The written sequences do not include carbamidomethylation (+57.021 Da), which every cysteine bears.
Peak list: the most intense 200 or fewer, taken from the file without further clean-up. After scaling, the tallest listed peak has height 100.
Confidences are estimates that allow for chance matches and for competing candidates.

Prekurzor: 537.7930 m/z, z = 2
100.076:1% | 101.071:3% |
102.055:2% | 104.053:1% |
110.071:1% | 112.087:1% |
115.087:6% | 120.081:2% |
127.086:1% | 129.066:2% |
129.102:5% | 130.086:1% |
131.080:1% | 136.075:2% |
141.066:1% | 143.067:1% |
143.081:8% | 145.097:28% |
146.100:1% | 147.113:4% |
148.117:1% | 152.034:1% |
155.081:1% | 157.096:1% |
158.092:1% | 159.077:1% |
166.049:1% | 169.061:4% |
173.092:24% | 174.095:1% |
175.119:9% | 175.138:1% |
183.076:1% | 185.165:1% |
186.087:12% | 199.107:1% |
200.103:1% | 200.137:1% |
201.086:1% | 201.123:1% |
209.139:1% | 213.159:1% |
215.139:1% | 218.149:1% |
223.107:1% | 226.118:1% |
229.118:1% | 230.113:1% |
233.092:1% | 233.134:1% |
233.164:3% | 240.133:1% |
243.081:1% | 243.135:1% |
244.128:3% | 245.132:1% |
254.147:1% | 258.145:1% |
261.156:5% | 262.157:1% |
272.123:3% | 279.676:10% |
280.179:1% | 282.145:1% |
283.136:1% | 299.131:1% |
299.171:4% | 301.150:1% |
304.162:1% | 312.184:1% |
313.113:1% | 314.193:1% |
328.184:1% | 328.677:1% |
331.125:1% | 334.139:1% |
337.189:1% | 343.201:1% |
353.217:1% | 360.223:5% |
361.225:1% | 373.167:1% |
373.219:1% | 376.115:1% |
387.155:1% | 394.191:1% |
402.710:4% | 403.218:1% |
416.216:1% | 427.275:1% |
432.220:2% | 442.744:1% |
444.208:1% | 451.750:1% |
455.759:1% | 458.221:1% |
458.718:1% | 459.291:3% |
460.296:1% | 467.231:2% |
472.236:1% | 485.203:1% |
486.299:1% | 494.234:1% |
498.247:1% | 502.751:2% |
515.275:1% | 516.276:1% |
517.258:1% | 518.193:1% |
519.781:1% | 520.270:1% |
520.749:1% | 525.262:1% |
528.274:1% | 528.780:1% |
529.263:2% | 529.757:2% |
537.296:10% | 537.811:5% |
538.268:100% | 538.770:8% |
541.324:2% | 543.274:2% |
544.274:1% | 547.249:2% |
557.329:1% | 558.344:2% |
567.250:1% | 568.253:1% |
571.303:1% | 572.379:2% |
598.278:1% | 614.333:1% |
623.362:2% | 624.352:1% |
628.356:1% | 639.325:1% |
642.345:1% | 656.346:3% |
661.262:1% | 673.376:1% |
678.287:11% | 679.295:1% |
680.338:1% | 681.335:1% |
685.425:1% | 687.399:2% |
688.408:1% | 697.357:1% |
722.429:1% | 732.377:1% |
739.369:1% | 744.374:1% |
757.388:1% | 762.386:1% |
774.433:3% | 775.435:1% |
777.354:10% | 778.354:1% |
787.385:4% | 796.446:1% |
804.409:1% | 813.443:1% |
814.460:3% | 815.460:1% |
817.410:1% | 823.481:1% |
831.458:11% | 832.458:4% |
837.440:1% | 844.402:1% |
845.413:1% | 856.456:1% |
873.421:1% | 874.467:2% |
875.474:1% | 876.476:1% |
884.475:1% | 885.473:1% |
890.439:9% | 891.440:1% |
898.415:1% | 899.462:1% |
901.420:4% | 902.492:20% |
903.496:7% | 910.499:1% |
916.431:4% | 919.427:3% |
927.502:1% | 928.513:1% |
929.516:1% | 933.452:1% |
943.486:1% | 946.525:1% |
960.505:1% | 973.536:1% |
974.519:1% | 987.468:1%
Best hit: TAAGSDLVVNK
Certainty: 99%
Modifications: none | Formula: C45H79N13O17 | Theoretical neutral mass: 1073.5717 Da | Precursor error: -0.2 ppm | Intensity explained: 30% | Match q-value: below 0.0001 | Neutral mass: 1073.571 Da
Fragment ions: 147.113 [y1 +K], 261.156 [y2 +N], 360.223 [y3 +V], 459.291 [y4 +V], 572.379 [y5 +L], 687.399 [y6 +D], 774.433 [y7 +S], 831.458 [y8 +G], 902.492 [y9 +A], 451.750 [y9²⁺], 973.536 [y10 +A], 173.092 [b2 +TA], 244.128 [b3 +A], 301.150 [b4 +G], 129.102 [y1-H2O], 130.086 [y1-NH3], 343.201 [y3-NH3], 813.443 [y8-H2O], 884.475 [y9-H2O], 442.744 [y9-H2O²⁺], 155.081 [b2-H2O], 226.118 [b3-H2O], 283.136 [b4-H2O], 485.203 [b6-H2O], 598.278 [b7-H2O], 697.357 [b8-H2O], 145.097 [a2], 200.103 [internal-AAG], 328.184 [internal-DLV], 331.125 [internal-AGSD], 146.100 [a2 isotope], 148.117 [y1 isotope], 174.095 [b2 isotope], 245.132 [b3 isotope], 262.157 [y2 isotope], 361.225 [y3 isotope], 460.296 [y4 isotope], 688.408 [y6 isotope], 775.435 [y7 isotope], 832.458 [y8 isotope], 885.473 [y9-H2O isotope], 903.496 [y9 isotope]
Likely interfering peptide: GQLVMDQER (2+, m/z 538.26): 175.119 [y1], 186.087 [b2], 299.171 [b3], 304.162 [y2], 432.220 [y3], 547.249 [y4], 678.287 [y5], 777.354 [y6], 890.439 [y7]

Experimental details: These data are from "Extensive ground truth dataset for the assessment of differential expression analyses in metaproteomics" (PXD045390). Proteins were proteolysed with trypsin. Instrument: Orbitrap Exploris 480; fragmentation: HCD.